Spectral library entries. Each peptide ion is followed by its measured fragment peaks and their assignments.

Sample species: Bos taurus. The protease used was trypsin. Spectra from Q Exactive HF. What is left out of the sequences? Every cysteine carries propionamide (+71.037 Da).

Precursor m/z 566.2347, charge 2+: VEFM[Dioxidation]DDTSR
80.395 145
89.706 158
97.972 153
100.813 158
120.081 374 immonium F
185.164 244
201.122 870 a2
212.952 163
212.973 465
229.117 696 b2
363.197 156 y3
367.991 165
517.285 272
593.253 225 y5
756.282 444 y6
903.349 999 y7
1032.378 169 y8
Confidence in the match: strong